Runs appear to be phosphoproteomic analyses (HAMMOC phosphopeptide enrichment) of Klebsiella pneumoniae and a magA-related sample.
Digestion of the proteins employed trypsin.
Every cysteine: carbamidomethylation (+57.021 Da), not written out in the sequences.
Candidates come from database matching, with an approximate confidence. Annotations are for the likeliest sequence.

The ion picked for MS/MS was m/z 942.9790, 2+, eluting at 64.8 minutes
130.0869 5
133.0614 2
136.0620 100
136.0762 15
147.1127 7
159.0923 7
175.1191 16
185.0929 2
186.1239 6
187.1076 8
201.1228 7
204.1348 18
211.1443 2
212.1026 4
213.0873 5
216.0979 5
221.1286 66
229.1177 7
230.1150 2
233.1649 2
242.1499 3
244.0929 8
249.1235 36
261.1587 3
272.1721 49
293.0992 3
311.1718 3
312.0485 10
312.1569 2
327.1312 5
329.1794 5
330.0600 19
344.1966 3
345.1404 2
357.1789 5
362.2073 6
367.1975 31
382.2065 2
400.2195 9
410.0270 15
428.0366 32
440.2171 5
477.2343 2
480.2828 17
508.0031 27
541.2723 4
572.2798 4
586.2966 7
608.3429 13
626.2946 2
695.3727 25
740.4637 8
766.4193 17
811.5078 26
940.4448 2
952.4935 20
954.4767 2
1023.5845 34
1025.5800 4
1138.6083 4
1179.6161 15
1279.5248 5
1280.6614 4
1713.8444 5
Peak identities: a_2 = 221.13, b_2 = 249.12, y_3 = 367.20, y_7 = 695.37, y_9 = 952.49, y_2 = 204.13, y_4 = 480.28, y_12 = 1179.62, immonium Y = 136.08, y_6 = 608.34, y_2-NH3 = 187.11, immonium W = 159.09, y_1 = 147.11, y_2-H2O = 186.12, b_3 = 362.21, y_1-NH3 = 130.09, internal TGG = 216.10, internal LDQ = 357.18, internal DQT-H2O = 327.13, internal TGGL = 329.18, y_13 = 1280.66, internal GAL = 242.15, b_3-H2O = 344.20, internal DQT = 345.14, b_4 = 477.23
Peptide matches:
1) TFLDQTGGLWASGALYGK [0.99]
Calculated monoisotopic mass: 1883.9418 Da
Matched intensity: 42%
Bonds covered: 12 of 17
Neutral mass: 1883.943 Da